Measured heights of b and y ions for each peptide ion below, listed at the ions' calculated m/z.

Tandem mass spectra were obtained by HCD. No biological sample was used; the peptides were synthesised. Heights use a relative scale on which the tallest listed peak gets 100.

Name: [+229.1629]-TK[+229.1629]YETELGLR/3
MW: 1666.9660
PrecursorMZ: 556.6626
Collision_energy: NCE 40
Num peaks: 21
175.119 88 y_1
288.203 5 y_2
331.218 10 b_1
344.742 12 b_2++
345.224 9 y_3
426.273 10 b_3++
458.309 44 y_4
490.794 33 b_4++
541.318 29 b_5++
587.351 7 y_5
605.840 100 b_6++
662.382 23 b_7++
669.385 18 y_9++
688.399 26 y_6
690.892 51 b_8++
747.434 20 b_9++
817.441 12 y_7
980.505 19 y_8
1081.629 1 b_5
1210.672 5 b_6
1380.777 2 b_8

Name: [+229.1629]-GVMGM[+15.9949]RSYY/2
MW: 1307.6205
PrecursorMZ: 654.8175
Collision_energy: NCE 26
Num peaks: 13
182.081 23 y_1
287.192 13 b_1
345.145 24 y_2
386.260 39 b_2
439.233 74 b_6++
482.749 42 b_7++
517.301 38 b_3
564.281 100 b_8++
574.322 21 b_4
721.357 20 b_5
792.334 18 y_6
923.375 34 y_7
1022.443 18 y_8

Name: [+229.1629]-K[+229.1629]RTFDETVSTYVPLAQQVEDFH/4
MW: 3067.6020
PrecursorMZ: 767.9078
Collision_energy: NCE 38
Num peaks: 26
156.077 100 y_1
303.145 38 y_2
369.562 6 b_5+++
372.268 2 b_2++
412.576 2 b_6+++
418.172 15 y_3
446.259 8 b_7+++
479.282 8 b_8+++
547.215 18 y_4
553.840 36 b_5++
587.428 3 b_1
592.291 9 y_10++
618.361 11 b_6++
646.283 17 y_5
668.885 31 b_7++
718.419 31 b_8++
761.935 34 b_9++
774.342 7 y_6
812.459 65 b_10++
893.991 45 b_11++
902.400 4 y_7
943.525 17 b_12++
973.437 15 y_8
1086.521 5 y_9
1106.672 4 b_5
1183.574 23 y_10

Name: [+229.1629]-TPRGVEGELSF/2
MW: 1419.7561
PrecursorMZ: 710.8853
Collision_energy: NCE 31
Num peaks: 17
166.086 28 y_1
253.118 41 y_2
331.218 21 b_1
366.202 2 y_3
370.734 3 b_5++
435.256 41 b_6++
463.766 5 b_7++
528.288 100 b_8++
584.372 5 b_3
584.830 55 b_9++
740.462 1 b_5
869.504 3 b_6
926.526 3 b_7
1055.568 19 b_8
1090.553 15 y_10
1168.652 10 b_9
1255.684 4 b_10

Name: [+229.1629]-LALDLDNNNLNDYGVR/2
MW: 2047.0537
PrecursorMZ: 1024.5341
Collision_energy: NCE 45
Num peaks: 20
175.119 66 y_1
274.187 4 y_2
331.209 11 y_3
343.254 95 b_1
414.291 62 b_2
494.272 100 y_4
527.375 18 b_3
609.299 5 y_5
642.402 74 b_4
723.342 4 y_6
755.486 10 b_5
836.426 4 y_7
870.513 25 b_6
950.469 3 y_8
984.556 9 b_7
1064.512 4 y_9
1098.599 5 b_8
1178.555 13 y_10
1212.642 2 b_9
1406.666 4 y_12

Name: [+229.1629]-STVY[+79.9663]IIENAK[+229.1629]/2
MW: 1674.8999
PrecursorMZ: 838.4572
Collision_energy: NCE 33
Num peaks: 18
317.202 40 b_1
376.276 100 y_1
418.250 32 b_2
447.313 42 y_2
517.318 32 b_3
561.356 51 y_3
690.398 44 y_4
760.348 30 b_4
803.482 35 y_5
873.432 30 b_5
916.567 18 y_6
986.516 24 b_6
1115.559 26 b_7
1159.596 26 y_7
1229.602 13 b_8
1258.665 17 y_8
1300.639 19 b_9
1359.712 14 y_9

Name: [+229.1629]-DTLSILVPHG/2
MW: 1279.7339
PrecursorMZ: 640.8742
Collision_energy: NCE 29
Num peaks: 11
213.098 14 y_2
310.151 100 y_3
345.197 2 b_1
409.219 4 y_4
446.245 1 b_2
559.329 4 b_3
603.358 4 b_9++
646.361 7 b_4
759.445 17 b_5
872.529 47 b_6
971.597 66 b_7

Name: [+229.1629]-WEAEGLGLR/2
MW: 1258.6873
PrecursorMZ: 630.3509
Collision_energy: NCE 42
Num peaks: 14
175.119 100 y_1
288.203 9 y_2
345.224 11 y_3
416.250 33 b_1
458.309 7 y_4
515.330 77 y_5
545.292 53 b_2
616.329 28 b_3
644.373 9 y_6
715.410 35 y_7
802.393 77 b_5
844.452 26 y_8
915.477 18 b_6
972.499 37 b_7

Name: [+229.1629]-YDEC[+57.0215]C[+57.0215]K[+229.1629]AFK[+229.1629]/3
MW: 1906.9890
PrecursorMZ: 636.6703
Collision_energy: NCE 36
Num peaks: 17
376.276 38 y_1
393.234 17 b_1
476.323 9 y_4++
508.260 51 b_2
523.344 23 y_2
556.339 9 y_5++
594.381 28 y_3
636.354 100 y_6++
657.815 15 b_6++
693.333 16 b_7++
700.875 47 y_7++
758.389 28 y_8++
766.868 12 b_8++
951.639 2 y_4
957.364 5 b_5
1271.700 1 y_6
1385.659 1 b_7

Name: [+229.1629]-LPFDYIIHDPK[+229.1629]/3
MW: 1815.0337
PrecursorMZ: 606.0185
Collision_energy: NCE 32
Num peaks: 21
343.254 10 b_1
363.211 27 y_4++
376.276 6 y_1
419.753 8 y_5++
440.307 2 b_2
473.328 100 y_2
476.295 2 y_6++
557.827 7 y_7++
588.355 22 y_3
614.850 7 b_8++
615.340 5 y_8++
672.363 24 b_9++
702.402 29 b_4
725.414 21 y_4
737.401 6 y_10++
838.498 7 y_5
865.466 35 b_5
951.582 2 y_6
978.550 34 b_6
1091.634 24 b_7
1343.720 1 b_9

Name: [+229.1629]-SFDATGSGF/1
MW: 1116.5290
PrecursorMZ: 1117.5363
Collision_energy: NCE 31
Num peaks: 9
317.202 14 b_1
464.271 12 b_2
468.209 1 y_5
579.298 100 b_3
650.335 37 b_4
751.382 30 b_5
808.404 21 b_6
895.436 24 b_7
952.457 13 b_8

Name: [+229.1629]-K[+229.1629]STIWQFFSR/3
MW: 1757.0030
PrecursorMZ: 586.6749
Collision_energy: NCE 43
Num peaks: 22
175.119 83 y_1
262.151 17 y_2
294.218 16 b_1++
337.734 24 b_2++
388.258 100 b_3++
409.219 19 y_3
444.800 93 b_4++
537.839 68 b_5++
556.288 29 y_4
587.428 66 b_1
601.869 100 b_6++
674.460 7 b_2
675.403 17 b_7++
684.346 31 y_5
775.508 14 b_3
792.453 9 b_9++
870.426 42 y_6
888.592 16 b_4
983.510 11 y_7
1074.671 8 b_5
1084.557 5 y_8
1171.589 16 y_9

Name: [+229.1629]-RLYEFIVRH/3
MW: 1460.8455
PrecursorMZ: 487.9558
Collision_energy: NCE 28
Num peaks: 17
156.077 100 y_1
193.639 4 b_1++
312.178 3 y_2
331.713 3 b_3++
336.203 4 y_5++
396.234 25 b_4++
411.246 11 y_3
469.768 11 b_5++
524.330 13 y_4
526.311 24 b_6++
575.845 24 b_7++
653.895 44 b_8++
671.399 25 y_5
791.461 3 b_4
800.441 6 y_6
963.505 4 y_7
1051.614 4 b_6